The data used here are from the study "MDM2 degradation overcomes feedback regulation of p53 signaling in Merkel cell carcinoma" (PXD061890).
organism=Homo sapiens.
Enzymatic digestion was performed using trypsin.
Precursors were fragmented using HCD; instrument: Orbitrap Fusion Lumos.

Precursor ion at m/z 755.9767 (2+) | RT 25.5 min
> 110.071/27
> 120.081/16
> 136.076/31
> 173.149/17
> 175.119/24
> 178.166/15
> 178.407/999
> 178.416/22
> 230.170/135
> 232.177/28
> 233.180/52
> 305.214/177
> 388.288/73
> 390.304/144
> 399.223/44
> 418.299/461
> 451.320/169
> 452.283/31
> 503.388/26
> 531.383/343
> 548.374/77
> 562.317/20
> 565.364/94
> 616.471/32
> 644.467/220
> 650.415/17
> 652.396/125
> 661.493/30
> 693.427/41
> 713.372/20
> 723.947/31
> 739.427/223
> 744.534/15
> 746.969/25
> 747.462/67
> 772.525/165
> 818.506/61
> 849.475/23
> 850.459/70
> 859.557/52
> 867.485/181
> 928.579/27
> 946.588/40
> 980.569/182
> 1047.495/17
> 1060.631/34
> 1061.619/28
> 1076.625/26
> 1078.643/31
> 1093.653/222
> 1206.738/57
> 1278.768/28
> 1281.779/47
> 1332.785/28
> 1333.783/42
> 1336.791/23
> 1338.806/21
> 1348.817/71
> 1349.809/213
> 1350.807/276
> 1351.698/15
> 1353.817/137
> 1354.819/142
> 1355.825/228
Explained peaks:
y1 +K[TMTpro] 451.320
y2 +N 565.364
y3 +S 652.396
y4 +S 739.427
y5 +Q 867.485
y6 +I 980.569
y7 +I 1093.653
b1 +[TMTpro]-I 418.299
b2 +I 531.383
b3 +I 644.467
b4 +Q 772.525
b5 +S 859.557
b6 +S 946.588
b7 +N 1060.631
y5-H2O 849.475
y5-NH3 850.459
y7-NH3 1076.625
b6-H2O 928.579
a1 390.304
a2 503.388
a3 616.471
a4 744.534
precursor-H2O^2 746.969
precursor-NH3^2 747.462
intact tag 305.214
ID: [TMTpro]-IIIQSSNK[TMTpro] (very strong, 99%)
Modified residues: a TMTpro tag on the N-terminus and a TMTpro tag on K8 | Molecular formula: C55[13C]14H121N13[15N]4O19 | Precursor mass error: +0.8 ppm | Intensity explained: 49% | Bonds covered: 7 of 7 | From protein: DNA endonuclease RBBP8 (RBBP8, Q99708) | Protein positions: 397-404 | Neutral mass: 1509.939 Da | Stretches of unproven order: none